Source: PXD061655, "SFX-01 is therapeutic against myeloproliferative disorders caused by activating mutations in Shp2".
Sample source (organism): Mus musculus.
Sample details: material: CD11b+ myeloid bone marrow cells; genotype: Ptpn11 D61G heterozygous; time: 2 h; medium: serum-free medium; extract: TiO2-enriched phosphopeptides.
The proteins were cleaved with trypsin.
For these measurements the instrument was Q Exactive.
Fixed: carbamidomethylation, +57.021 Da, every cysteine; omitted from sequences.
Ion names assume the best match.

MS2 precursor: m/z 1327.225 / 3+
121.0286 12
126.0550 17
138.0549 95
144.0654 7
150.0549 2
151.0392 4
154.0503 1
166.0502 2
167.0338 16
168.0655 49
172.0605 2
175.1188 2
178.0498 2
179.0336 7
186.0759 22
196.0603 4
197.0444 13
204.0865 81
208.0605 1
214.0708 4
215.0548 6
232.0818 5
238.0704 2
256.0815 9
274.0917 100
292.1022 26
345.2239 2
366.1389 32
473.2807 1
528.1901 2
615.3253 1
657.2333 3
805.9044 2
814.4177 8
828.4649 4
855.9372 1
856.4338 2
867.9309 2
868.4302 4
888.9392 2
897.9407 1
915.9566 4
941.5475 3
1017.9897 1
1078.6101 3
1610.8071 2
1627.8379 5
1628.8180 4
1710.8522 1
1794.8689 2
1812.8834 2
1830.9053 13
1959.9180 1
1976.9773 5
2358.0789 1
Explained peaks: y1 +R at 175.12 | y3 +GL at 345.22 | y4 +Q at 473.28 | y7 +NQL at 828.46 | y8 +L at 941.55 | y9 +H at 1078.61 | ox HexNAc fragment at 138.05 | ox HexNAc fragment at 144.07 | ox HexNAc-2H2O at 168.07 | ox HexNAc-H2O at 186.08 | ox HexNAc at 204.09 | ox NeuAc-H2O at 274.09 | ox NeuAc at 292.10 | ox HexHexNAc at 366.14 | ox Hex2HexNAc at 528.19 | ox HexHexNAcNeuAc at 657.23 | Y0(2+) at 814.42 | Y1(2+) at 915.96 | Y0 at 1627.84 | Y1 at 1830.91 | Y1+Fuc at 1976.98 | Y4 at 2358.08
Matches:
- N(+2350.83)SSNFHLNQLQGLR via the M+1 peak, 0.90
Elemental formula: C159H256N30O87; Theoretical neutral mass: 3977.6530 Da; Matched intensity: 77%; From protein: Lactotransferrin (Ltf, P08071); Position in protein: 118-131; Measured neutral mass: 3978.653 Da (M+1 peak)